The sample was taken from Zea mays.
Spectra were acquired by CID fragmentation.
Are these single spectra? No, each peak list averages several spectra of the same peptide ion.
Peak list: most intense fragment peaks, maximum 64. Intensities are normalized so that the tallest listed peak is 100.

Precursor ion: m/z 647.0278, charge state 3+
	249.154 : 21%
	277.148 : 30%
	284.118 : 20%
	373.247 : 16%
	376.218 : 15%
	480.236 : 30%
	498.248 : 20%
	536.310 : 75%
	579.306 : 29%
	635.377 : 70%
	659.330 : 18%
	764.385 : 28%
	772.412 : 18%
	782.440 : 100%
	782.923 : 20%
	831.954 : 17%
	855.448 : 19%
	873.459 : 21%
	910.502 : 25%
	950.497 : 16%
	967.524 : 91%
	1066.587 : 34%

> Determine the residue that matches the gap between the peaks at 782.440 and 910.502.
Spacing 128.062 -> glutamine (Q), residue mass 128.059.

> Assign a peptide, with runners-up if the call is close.
YLVPADLTVGQFVYVVR - confident

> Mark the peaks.
y3+ 373.247, y4+ 536.310, y5+ 635.377, y6+ 782.440, y7+ 910.502, y8+ 967.524, y9+ 1066.587, y15++ 831.954, b2+ 277.148, b3+ 376.218, b6+ 659.330, b7+ 772.412, b8+ 873.459, y8-NH3+ 950.497, b8-H2O+ 855.448, a2+ 249.154, internal-PAD 284.118, internal-PADLT 498.248

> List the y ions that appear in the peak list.
y3, y4, y5, y6, y7, y8, y9 and y15.

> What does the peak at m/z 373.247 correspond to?
The peak at m/z 373.247 is y3+: the last 3 residues (VVR), charge 1+.

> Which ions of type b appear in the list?
b2, b3, b6, b7 and b8.